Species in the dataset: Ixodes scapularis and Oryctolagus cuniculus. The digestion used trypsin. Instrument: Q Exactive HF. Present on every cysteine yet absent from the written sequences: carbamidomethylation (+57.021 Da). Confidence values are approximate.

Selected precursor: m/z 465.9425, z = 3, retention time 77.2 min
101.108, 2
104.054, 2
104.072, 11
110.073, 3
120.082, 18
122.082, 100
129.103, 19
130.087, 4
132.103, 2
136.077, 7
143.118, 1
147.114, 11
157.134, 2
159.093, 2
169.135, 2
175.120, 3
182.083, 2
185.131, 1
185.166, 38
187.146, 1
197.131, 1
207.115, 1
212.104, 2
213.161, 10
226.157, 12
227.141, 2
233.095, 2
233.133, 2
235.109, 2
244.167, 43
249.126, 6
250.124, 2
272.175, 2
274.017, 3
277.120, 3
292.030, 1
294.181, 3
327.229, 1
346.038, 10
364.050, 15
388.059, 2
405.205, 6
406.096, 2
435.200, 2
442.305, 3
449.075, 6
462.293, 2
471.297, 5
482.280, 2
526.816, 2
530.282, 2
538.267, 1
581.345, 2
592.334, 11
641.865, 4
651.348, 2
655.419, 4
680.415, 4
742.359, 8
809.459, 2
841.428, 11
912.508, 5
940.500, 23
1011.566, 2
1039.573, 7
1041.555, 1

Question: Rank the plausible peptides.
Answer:
  IVMELRPDVVPK, probability 99%

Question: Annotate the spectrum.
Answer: y2 = 244.17, a2 = 185.17, y1-H2O = 129.10, y2-H2O = 226.16, y1 = 147.11, y10++ = 592.33, b2 = 213.16, y1-NH3 = 130.09, y11++ = 641.87, y4 = 442.31, y8++ = 462.29, immonium K = 101.11, internal-MELR = 530.28, immonium M = 104.05, y9++ = 526.82, y2-NH3 = 227.14

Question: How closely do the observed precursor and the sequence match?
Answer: Compared with the calculated m/z (465.9391), the error amounts to +7.2 ppm.

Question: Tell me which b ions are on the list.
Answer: b2.

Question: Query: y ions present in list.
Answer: y1, y2, y4, y8, y9, y10 and y11.

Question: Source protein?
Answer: Peptidyl-prolyl cis-trans isomerase (8034110, B7Q0J9, Ixodes scapularis), residues 56 to 67.